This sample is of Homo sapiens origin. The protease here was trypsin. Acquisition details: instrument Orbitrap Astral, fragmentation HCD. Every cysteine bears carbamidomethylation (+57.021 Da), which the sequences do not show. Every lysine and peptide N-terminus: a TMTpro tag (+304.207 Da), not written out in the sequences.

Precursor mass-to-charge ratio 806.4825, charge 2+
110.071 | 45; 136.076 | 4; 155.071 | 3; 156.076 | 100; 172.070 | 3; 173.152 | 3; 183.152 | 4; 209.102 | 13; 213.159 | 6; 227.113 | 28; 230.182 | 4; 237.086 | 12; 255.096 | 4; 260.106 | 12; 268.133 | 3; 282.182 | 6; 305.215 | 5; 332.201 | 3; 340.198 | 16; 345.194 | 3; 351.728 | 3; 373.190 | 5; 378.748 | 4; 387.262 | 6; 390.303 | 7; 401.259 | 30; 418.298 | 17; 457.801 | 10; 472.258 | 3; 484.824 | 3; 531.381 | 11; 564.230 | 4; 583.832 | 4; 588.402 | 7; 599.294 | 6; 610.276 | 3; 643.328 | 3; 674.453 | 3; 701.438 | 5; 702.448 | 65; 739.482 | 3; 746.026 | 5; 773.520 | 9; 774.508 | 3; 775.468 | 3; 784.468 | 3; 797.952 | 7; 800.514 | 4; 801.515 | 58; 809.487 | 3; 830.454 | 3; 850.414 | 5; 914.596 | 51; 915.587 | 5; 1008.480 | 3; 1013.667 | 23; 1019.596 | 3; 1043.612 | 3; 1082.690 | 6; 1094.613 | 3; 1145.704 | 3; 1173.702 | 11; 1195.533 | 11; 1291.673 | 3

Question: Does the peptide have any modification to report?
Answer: No, nothing to report.

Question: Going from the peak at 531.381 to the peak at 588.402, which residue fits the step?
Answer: The observed gap, 57.021, agrees with the residue mass of glycine (G), 57.021.

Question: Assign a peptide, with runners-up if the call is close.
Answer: LLGNVLVCVLAH - 99%

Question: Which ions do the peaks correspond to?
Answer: 110.071 -> Imm-H | 156.076 -> y1 | 172.070 -> int. GN | 209.102 -> y2-H2O | 213.159 -> int. VL | 227.113 -> y2 | 260.106 -> int. VC | 305.215 -> whole tag | 340.198 -> y3 | 373.190 -> int. LVC | 390.303 -> a1 | 418.298 -> b1 | 472.258 -> int. VLVC | 531.381 -> b2 | 588.402 -> b3 | 599.294 -> y5 | 674.453 -> a4 | 702.448 -> b4 | 773.520 -> a5 | 801.515 -> b5 | 914.596 -> b6 | 1013.667 -> b7 | 1145.704 -> a8 | 1173.702 -> b8